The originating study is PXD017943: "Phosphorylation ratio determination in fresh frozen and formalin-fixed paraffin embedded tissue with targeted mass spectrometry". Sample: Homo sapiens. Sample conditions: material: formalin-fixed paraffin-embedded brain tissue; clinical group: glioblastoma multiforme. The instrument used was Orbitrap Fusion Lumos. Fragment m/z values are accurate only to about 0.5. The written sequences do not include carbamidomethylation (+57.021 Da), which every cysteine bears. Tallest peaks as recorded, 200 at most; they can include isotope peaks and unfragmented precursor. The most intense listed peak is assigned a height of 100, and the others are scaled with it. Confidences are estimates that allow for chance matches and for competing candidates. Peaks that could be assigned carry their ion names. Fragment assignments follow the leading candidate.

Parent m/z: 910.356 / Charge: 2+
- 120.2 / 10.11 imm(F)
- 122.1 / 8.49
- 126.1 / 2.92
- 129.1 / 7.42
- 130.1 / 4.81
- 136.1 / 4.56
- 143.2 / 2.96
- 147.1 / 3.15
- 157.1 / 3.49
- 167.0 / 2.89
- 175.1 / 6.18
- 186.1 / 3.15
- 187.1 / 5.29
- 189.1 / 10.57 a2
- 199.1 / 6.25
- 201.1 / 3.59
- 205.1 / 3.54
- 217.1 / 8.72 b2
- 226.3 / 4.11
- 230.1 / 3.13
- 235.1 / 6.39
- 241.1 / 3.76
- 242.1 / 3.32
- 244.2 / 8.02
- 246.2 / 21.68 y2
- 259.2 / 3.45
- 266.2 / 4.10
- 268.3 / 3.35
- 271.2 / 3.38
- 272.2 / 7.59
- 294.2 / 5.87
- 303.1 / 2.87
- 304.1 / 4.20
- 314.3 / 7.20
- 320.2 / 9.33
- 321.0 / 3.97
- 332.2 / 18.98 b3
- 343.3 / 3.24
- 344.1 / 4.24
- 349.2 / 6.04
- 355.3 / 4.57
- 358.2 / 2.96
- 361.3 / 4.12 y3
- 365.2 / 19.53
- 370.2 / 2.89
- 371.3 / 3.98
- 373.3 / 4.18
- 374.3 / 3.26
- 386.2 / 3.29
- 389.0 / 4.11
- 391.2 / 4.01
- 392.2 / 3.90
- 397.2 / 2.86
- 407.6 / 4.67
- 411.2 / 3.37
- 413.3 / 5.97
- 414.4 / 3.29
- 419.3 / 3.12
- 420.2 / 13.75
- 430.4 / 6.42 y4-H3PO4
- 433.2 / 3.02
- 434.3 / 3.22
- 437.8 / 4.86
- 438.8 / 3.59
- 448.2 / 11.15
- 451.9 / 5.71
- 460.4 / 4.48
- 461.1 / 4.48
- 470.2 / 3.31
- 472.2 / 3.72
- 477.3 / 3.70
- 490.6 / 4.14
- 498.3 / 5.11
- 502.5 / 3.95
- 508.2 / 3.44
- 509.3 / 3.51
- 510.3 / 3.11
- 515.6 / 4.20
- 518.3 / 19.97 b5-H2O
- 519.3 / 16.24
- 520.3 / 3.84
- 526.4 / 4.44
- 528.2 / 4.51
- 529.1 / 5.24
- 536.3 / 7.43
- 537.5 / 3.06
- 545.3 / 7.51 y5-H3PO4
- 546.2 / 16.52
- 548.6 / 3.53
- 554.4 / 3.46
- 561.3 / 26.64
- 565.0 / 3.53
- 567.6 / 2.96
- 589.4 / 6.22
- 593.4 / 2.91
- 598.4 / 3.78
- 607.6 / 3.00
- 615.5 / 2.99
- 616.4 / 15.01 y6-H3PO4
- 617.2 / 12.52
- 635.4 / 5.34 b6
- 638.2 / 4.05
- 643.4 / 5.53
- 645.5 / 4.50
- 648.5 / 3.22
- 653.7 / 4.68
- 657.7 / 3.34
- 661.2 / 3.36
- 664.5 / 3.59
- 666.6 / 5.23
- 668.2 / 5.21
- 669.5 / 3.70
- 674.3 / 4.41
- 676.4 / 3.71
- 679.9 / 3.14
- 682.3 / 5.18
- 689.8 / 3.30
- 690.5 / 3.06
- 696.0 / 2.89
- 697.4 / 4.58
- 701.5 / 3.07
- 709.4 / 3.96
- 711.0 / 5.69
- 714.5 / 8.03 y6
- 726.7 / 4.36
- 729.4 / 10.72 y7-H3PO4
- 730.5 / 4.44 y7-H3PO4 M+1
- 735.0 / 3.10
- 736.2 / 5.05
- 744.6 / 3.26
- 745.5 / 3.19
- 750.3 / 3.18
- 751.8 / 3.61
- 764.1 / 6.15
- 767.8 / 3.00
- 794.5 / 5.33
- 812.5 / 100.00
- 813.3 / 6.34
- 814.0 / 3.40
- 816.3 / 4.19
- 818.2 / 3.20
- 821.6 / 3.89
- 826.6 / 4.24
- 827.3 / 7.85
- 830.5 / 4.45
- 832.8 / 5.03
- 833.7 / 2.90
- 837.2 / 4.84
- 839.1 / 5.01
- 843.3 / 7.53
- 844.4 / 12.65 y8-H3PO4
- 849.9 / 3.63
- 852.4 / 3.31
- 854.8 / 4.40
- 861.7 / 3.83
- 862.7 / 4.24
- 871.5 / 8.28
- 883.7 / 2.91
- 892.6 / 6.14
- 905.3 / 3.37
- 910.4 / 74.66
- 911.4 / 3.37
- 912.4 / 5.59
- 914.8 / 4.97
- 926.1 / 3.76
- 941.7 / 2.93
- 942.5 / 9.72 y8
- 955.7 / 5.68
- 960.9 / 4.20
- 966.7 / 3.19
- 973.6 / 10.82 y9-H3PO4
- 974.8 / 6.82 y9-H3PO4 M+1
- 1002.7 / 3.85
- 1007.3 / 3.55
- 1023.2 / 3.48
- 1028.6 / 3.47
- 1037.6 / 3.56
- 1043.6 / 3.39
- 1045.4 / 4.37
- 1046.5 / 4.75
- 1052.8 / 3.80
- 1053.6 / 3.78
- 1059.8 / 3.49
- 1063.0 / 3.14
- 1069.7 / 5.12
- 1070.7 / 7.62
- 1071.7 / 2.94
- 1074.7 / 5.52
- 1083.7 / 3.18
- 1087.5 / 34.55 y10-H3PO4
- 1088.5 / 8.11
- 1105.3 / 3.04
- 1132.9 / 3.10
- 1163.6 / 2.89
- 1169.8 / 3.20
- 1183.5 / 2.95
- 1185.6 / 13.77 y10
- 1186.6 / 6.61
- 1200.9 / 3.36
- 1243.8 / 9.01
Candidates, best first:
  SEDFGVNEDLADS[+79.9663]DAR (99%)
Elemental formula: C70H107N20O35P; Explained intensity: 19%; Backbone bonds with an ion: 7 of 15; Protein's organism: Homo sapiens; Measured neutral mass: 1818.697 Da; Stretches of unproven order: S1-E2, F4-V6, N7-E8, D9-L10, A11-S13, A15-R16